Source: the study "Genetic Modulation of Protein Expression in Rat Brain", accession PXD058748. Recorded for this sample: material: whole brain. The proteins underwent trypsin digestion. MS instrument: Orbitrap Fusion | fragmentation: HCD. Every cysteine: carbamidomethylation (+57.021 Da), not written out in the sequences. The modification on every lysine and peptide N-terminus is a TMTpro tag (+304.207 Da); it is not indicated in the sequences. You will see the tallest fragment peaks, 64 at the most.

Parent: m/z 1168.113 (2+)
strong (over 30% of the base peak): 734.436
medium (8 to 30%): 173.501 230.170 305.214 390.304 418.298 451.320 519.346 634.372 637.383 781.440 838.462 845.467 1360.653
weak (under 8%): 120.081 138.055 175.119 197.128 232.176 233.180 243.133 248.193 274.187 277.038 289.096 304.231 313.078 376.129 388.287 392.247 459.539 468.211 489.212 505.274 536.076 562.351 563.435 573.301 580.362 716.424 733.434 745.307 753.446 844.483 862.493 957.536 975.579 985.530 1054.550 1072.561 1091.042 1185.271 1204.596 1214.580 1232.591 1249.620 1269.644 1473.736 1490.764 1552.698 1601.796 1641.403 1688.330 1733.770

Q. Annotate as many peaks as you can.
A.
y1 +K: 451.320
y2 +E: 580.362
y3 +G: 637.383
y4 +P: 734.436
y5 +Q: 862.493
y6 +L: 975.579
b1 +L: 418.298
b2 +T: 519.346
b3 +D: 634.372
b4 +F: 781.440
b5 +G: 838.462
b6 +F: 985.530
b7 +S: 1072.561
b8 +C: 1232.591
b9 +Q: 1360.653
b10 +L: 1473.736
b11 +Q: 1601.796
y2-H2O: 562.351
y4-H2O: 716.424
y5-H2O: 844.483
y5-NH3: 845.467
b7-H2O: 1054.550
b8-H2O: 1214.580
a1: 390.304
a4: 753.446
a6: 957.536
a8: 1204.596
CQ internal: 289.096
SCQ internal: 376.129
SCQL internal: 489.212
imm F: 120.081
whole tag: 305.214

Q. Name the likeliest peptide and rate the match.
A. LTDFGFSCQLQPGEK
Conf.: almost certain, 99%
Lower-ranked matches: none in contention

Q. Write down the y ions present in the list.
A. y1, y2, y3, y4, y5 and y6.

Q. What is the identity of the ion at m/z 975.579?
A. It is y6 at m/z 975.579: the last 6 residues (LQPGEK), charge 1+.

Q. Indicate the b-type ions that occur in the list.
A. b1, b2, b3, b4, b5, b6, b7, b8, b9, b10 and b11.

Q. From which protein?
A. Phosphorylase b kinase gamma catalytic chain, skeletal muscle/heart isoform (Phkg1, P13286), residues 166 to 180.